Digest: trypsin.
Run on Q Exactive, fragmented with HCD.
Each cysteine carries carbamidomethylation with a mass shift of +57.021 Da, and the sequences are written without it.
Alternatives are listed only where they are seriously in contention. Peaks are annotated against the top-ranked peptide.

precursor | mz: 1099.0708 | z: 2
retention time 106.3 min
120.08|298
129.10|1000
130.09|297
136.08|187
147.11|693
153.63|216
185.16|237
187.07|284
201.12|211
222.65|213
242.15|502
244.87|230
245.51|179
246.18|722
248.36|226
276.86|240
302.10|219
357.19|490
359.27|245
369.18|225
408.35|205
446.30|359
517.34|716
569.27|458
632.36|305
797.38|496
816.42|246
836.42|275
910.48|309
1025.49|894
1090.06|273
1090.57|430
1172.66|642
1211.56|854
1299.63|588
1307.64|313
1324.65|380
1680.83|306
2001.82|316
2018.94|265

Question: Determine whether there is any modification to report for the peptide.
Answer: No, nothing to report.

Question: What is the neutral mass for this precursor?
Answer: Neutral mass = 2 × (m/z − 1.00728) = 2196.127 Da.

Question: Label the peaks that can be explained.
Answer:
y(1)	147.11
y(2)	246.18
y(3)	359.27
y(4)	446.30
y(5)	517.34
y(6)	632.36
y(11)	1172.66
b(3)	357.19
b(5)	569.27
b(7)	797.38
b(8)	910.48
b(9)	1025.49
b(11)	1211.56
b(12)	1324.65
b(15)	1680.83
y(1)-H2O	129.10
y(1)-NH3	130.09
b(12)-NH3	1307.64
precursor-H2O^2	1090.06
precursor-NH3^2	1090.57
int GE	187.07
int SL	201.12
int LQ	242.15
int DGE	302.10

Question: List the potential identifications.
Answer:
* EARPDLDIDGELQLDASLVK (very strong, 99%)